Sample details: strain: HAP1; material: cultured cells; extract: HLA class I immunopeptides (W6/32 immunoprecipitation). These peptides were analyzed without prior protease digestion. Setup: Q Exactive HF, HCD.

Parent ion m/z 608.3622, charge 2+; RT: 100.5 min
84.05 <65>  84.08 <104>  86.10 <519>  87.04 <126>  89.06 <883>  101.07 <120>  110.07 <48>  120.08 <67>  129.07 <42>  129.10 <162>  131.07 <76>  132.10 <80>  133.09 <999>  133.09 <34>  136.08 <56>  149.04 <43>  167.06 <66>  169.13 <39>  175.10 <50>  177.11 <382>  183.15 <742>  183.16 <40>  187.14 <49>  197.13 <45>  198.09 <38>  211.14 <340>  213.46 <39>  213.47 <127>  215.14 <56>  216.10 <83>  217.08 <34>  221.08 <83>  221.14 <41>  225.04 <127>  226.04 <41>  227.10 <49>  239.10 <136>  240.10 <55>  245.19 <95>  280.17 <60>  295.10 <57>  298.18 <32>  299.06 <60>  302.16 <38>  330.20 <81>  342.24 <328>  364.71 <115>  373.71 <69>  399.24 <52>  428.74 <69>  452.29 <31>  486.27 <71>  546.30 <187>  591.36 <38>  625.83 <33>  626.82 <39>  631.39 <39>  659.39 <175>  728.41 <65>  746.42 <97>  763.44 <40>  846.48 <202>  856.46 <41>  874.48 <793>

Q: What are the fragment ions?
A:
m/z 132.10: y1
m/z 245.19: y2
m/z 342.24: y3
m/z 399.24: b3
m/z 546.30: b4
m/z 659.39: b5
m/z 330.20: b5(2+)
m/z 746.42: b6
m/z 373.71: b6(2+)
m/z 874.48: b7
m/z 486.27: b8(2+)
m/z 452.29: y4-H2O
m/z 728.41: b6-H2O
m/z 364.71: b6-H2O(2+)
m/z 856.46: b7-H2O
m/z 428.74: b7-H2O(2+)
m/z 631.39: a5
m/z 846.48: a7
m/z 84.05: Imm-E-H2O
m/z 86.10: Imm-L/I
m/z 101.07: Imm-Q
m/z 120.08: Imm-F

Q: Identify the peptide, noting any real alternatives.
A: REIFLSQPIL [near certain, 99%]

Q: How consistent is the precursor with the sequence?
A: +6.2 ppm, based on a calculated m/z of 608.3584.

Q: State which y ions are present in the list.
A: y1, y2 and y3.

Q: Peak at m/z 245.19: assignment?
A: It is y2 at m/z 245.19: the last 2 residues (IL), charge 1+.